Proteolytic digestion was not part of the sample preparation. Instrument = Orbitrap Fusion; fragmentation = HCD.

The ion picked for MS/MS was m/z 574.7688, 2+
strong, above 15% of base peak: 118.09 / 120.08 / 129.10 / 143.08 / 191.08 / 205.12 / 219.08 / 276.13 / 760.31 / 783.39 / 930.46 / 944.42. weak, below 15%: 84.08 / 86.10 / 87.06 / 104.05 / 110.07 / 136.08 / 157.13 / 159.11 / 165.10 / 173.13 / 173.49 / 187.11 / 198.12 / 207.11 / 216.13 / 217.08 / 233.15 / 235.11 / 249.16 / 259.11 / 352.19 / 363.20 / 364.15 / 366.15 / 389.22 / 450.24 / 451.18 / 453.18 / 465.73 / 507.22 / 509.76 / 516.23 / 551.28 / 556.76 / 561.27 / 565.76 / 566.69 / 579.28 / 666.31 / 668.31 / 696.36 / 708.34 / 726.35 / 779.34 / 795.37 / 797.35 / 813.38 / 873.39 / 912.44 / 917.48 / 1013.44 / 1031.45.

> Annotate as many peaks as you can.
84.08 is immonium K-NH3, 104.05 is immonium M, 118.09 is y1, 120.08 is immonium F, 187.11 is y2-H2O, 191.08 is a2, 198.12 is int SK-H2O, 205.12 is y2, 207.11 is int FS-CO, 216.13 is int SK, 217.08 is int SE, 219.08 is b2, 235.11 is int FS, 352.19 is y3, 363.20 is int FSK, 364.15 is int SEF, 366.15 is b3, 450.24 is int FSKS, 451.18 is int SEFS, 453.18 is b4, 465.73 is y8++, 507.22 is b9-H2O++, 516.23 is b9++, 565.76 is p-H2O++, 668.31 is b6, 696.36 is y6, 779.34 is b7-H2O, 783.39 is y7, 797.35 is b7, 912.44 is y8-H2O, 930.46 is y8, 944.42 is b8, 1013.44 is b9-H2O, 1031.45 is b9

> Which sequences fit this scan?
1) SMFSKSEFSV: 99%